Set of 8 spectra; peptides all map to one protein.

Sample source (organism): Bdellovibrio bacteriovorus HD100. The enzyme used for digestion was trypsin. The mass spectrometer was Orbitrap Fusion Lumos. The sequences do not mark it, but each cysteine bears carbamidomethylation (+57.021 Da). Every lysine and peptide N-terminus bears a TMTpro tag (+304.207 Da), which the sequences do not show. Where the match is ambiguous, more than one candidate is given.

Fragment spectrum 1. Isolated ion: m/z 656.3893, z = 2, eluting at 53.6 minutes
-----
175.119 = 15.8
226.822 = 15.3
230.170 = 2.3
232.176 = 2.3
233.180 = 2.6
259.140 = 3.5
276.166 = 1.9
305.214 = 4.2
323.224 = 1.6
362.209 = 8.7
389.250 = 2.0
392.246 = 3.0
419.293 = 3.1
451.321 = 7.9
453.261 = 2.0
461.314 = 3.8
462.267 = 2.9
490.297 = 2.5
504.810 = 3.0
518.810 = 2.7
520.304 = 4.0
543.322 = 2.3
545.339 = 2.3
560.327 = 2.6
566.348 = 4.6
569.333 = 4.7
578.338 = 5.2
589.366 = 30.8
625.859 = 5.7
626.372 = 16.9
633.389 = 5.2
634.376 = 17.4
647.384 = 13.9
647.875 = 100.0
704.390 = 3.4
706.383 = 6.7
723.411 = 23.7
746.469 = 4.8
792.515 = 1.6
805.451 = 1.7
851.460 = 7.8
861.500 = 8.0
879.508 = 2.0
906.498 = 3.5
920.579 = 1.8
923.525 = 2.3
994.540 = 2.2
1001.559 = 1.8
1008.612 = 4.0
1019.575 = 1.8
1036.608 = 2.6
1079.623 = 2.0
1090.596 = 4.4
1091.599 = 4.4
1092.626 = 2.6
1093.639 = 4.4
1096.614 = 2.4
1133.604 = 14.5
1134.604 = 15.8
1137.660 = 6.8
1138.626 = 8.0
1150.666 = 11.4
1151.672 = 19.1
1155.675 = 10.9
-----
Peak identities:
175.12,y1
259.14,y2-NH3
276.17,y2
305.21,tag ion
389.25,y3
453.26,b5-H2O(2+)
461.31,b1
462.27,b5(2+)
490.30,y4
518.81,b6(2+)
560.33,b7-H2O(2+)
569.33,b7(2+)
589.37,y5
647.38,p-H2O(2+)
647.88,p-NH3(2+)
704.39,y6
706.38,b3-NH3
723.41,b3
805.45,b4-NH3
851.46,y7
906.50,b5-NH3
923.53,b5
1008.61,a6
1019.58,b6-NH3
1036.61,b6
1137.66,b7
Rank 1: RFDVTLTR
P(correct): 0.99

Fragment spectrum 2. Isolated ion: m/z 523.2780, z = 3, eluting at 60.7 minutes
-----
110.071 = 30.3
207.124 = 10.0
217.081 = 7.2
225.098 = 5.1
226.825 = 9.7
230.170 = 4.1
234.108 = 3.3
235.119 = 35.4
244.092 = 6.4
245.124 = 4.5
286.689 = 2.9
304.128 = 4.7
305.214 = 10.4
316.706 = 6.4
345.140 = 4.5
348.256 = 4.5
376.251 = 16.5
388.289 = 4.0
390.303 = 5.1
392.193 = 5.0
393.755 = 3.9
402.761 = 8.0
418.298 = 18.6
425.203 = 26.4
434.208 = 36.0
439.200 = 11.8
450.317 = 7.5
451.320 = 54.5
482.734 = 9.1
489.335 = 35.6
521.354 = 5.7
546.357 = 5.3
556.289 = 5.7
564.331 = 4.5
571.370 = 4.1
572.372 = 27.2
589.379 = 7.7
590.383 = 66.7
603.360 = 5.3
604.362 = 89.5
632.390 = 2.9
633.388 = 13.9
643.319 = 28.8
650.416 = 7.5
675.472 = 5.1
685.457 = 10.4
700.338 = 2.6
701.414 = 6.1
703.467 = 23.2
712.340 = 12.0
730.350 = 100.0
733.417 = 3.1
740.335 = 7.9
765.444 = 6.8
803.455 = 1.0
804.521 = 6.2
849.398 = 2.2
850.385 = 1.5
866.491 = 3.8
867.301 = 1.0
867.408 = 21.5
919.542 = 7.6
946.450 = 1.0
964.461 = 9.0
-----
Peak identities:
110.07,Imm-H
207.12,int. PH-CO
225.10,int. HS
235.12,int. PH
245.12,y2-NH3
305.21,tag ion
348.26,a1
376.25,b1
392.19,y3-NH3
425.20,y7-H2O(2+)
434.21,y7(2+)
482.73,y8(2+)
489.34,b2
556.29,y4
604.36,b3
643.32,y5
701.41,b4
712.34,y6-H2O
730.35,y6
849.40,y7-H2O
850.39,y7-NH3
867.41,y7
946.45,y8-H2O
964.46,y8
Rank 1: ALDPHSSFFSR
P(correct): 0.99

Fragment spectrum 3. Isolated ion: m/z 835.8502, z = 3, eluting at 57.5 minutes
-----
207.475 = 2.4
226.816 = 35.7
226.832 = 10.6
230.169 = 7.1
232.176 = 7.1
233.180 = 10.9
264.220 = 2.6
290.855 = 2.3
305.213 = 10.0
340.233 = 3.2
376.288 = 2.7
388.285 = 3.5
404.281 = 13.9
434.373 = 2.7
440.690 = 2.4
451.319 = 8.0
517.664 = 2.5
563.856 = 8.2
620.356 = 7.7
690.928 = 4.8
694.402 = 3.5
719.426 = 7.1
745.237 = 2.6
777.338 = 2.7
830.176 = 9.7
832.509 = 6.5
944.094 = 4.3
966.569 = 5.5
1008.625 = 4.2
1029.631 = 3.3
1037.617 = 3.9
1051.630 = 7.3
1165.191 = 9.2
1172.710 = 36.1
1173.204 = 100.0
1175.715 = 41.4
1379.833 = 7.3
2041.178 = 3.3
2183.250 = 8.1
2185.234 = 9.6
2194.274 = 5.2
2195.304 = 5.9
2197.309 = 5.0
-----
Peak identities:
305.21,tag ion
376.29,a1
404.28,b1
451.32,y1
563.86,y4(2+)
620.36,b3
694.40,y3
719.43,b4
830.18,p-NH3(3+)
832.51,b5
1051.63,y10(2+)
1379.83,b7
Rank 1: VSEVLKDKNEK
P(correct): 0.99

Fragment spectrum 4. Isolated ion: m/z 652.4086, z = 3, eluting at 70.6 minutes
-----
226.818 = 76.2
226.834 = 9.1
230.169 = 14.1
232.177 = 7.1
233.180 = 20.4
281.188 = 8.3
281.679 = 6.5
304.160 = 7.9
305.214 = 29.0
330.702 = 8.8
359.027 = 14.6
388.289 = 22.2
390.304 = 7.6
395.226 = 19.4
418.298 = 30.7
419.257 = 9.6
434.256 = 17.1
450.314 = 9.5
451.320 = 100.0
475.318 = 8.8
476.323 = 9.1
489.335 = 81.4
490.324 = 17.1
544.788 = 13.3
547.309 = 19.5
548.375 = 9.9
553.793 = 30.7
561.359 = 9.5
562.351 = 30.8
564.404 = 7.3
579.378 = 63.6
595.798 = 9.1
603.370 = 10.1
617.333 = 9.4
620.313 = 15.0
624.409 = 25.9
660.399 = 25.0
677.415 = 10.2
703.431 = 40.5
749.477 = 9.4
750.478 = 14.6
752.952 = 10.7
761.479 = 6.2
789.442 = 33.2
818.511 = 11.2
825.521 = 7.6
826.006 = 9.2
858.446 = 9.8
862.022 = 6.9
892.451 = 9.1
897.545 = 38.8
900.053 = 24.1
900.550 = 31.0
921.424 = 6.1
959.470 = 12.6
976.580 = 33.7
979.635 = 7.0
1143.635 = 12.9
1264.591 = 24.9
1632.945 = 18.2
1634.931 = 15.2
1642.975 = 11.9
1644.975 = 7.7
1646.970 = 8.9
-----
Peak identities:
305.21,tag ion
434.26,b1
451.32,y1
490.32,b3(2+)
564.40,y2
603.37,b5(2+)
750.48,y3
752.95,b7(2+)
761.48,y7(2+)
976.58,y5
979.64,b3
Rank 1: EIKPEWLK
P(correct): 0.95

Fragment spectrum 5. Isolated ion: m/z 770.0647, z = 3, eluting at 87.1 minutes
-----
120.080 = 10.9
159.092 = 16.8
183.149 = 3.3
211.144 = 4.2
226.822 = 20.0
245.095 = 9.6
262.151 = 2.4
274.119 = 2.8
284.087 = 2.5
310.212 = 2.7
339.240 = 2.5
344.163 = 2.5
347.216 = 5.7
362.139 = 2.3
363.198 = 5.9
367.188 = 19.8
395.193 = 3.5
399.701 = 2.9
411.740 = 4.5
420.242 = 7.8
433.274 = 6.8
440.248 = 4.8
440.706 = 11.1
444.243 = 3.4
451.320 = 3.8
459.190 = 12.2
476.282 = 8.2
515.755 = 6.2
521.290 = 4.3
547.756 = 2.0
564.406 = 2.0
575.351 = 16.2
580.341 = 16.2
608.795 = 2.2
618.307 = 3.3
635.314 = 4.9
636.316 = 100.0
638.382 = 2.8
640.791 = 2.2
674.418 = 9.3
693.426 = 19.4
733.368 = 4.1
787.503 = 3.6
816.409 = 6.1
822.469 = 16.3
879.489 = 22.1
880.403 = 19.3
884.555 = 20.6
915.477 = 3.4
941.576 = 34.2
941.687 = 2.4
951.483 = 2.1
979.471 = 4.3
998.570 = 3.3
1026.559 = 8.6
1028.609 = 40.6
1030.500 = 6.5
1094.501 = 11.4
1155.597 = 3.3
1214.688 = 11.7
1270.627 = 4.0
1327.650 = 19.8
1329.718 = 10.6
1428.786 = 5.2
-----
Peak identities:
159.09,Imm-W
183.15,int. PL-CO
211.14,int. PL
245.10,int. PM(ox)
262.15,y2
274.12,int. WS
310.21,int. PLV
344.16,int. PM(ox)V
362.14,int. M(ox)VD
363.20,y3
420.24,b1
459.19,int. DPM(ox)V
476.28,y4
521.29,b2
575.35,y5
618.31,b3-H2O
636.32,b3
674.42,y6
733.37,b4
787.50,y7
816.41,b5-CH4SO
880.40,b5
884.56,y8
915.48,b6-CH4SO
941.58,y9
951.48,a6
979.47,b6
1028.61,y10
1030.50,b7-CH4SO
1094.50,b7
1214.69,y11
1329.72,y12
1428.79,y13
Rank 1: DTDPM(ox)VDWSGPLVVLTSR
P(correct): 0.99

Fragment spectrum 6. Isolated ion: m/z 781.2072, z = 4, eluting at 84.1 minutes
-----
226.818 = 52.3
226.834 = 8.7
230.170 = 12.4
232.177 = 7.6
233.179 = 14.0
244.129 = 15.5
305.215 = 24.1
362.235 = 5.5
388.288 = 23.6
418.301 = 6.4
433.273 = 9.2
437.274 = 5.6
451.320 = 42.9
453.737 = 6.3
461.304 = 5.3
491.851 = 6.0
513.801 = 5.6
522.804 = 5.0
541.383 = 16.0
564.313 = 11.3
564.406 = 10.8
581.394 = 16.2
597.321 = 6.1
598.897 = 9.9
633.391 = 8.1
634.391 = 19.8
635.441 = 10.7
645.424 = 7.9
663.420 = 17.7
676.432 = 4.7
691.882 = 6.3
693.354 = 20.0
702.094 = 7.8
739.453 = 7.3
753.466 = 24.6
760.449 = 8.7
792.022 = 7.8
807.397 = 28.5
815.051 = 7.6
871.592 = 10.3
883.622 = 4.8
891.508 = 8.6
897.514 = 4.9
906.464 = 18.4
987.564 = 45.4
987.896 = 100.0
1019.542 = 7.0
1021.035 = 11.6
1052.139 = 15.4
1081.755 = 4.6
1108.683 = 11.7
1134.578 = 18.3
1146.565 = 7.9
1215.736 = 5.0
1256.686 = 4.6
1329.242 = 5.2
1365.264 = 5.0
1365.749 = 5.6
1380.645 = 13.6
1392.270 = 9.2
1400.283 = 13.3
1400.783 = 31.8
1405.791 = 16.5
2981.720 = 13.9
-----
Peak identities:
305.22,tag ion
362.24,b1
433.27,b2
451.32,y1
491.85,y3(2+)
541.38,y4(2+)
564.31,b3
581.39,y7(3+)
598.90,y5(2+)
663.42,y9(3+)
693.35,b4
739.45,y11(3+)
807.40,b5
815.05,y6(2+)
871.59,y7(2+)
883.62,y2
906.46,b6
1019.54,b7
1021.04,b13(2+)
1052.14,y10(2+)
1081.76,y4
1108.68,y11(2+)
1134.58,b8
1380.65,b10
Rank 1: GAMENVIDMDLKDVVKK
P(correct): 0.99

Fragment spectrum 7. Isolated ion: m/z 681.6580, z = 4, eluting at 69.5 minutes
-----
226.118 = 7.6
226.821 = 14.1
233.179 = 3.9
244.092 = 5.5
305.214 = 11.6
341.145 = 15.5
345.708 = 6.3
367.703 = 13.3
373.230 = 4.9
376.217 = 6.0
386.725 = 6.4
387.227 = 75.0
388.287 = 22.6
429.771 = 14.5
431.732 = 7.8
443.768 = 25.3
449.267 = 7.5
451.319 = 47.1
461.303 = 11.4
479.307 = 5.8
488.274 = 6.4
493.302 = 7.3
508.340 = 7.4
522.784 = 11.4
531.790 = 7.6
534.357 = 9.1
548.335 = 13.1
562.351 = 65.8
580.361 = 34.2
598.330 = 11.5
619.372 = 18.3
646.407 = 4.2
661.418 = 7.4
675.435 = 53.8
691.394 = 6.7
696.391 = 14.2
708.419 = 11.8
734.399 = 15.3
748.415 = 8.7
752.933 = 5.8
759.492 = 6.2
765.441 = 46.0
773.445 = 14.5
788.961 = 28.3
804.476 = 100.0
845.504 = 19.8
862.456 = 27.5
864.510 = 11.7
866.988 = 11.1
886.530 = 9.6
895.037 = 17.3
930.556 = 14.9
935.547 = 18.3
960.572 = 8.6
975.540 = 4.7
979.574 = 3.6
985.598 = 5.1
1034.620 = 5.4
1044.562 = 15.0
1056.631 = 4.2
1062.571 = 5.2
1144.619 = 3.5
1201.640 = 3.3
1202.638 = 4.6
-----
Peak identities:
226.12,int. PQ
244.09,int. QD
305.21,tag ion
341.15,int. PQD
345.71,y3-H2O(2+)
449.27,b2
451.32,y1
534.36,a3
548.34,int. DK
562.35,b3
580.36,y2
661.42,int. DKI
675.44,b4
691.39,y3-NH3
708.42,y3
748.42,y4-NH3
765.44,y4
773.45,int. PQDK
788.96,b9(2+)
804.48,b5
845.50,b10(2+)
864.51,y5
886.53,b11-NH3(2+)
895.04,b11(2+)
930.56,b12(2+)
935.55,y6
960.57,y12(2+)
985.60,int. PQDKIV
1034.62,y7
1144.62,b8
Rank 1: SGLIEPQDKIVAVGQEK
P(correct): 0.99

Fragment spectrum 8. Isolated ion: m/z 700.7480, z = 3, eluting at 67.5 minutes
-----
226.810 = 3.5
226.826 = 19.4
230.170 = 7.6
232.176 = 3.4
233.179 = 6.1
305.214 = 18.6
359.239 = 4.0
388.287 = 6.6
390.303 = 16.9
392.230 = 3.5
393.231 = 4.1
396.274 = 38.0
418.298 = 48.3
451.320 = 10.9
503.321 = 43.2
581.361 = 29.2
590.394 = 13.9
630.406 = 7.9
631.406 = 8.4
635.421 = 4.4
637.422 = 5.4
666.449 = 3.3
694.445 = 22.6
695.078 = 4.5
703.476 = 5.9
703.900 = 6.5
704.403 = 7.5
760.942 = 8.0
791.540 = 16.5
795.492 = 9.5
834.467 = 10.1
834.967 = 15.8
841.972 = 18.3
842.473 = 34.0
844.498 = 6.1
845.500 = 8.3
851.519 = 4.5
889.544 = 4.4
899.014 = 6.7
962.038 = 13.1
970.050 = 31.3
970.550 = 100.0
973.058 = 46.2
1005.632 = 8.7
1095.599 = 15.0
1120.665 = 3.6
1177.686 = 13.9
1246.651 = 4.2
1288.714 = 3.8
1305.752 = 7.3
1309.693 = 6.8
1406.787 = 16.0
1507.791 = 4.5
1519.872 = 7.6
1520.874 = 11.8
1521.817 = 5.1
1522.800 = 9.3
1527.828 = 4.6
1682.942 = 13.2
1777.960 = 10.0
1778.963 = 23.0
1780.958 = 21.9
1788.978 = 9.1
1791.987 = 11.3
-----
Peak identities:
305.21,tag ion
390.30,a1
396.27,y4(2+)
418.30,b1
451.32,y1
503.32,y6(2+)
581.36,b2
590.39,y2-NH3
666.45,a3
694.45,b3
695.08,p-NH3(3+)
703.48,y3-NH3
703.90,y10(2+)
704.40,y10(2+) 13C
791.54,y4
795.49,b4
841.97,y12(2+)
842.47,y12(2+) 13C
889.54,y5-NH3
1005.63,y6
1095.60,b7
1120.67,y7
1177.69,y8
1288.71,y9-NH3
1305.75,y9
1309.69,b9
1406.79,y10
1519.87,y11
1520.87,y11 13C
1682.94,y12
Rank 1: IYLTQGDVDAIRK
P(correct): 0.99

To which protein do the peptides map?
Tail-specific protease (prc, Q6MP94).

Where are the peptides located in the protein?
IYLTQGDVDAIRK (74-86), ALDPHSSFFSR (212-222), SGLIEPQDKIVAVGQEK (264-280), GAMENVIDMDLKDVVKK (281-297), RFDVTLTR (320-327), DTDPMVDWSGPLVVLTSR (436-453), EIKPEWLK (567-574), VSEVLKDKNEK (609-619).

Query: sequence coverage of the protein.
15% of the protein: 103 of 673 residues.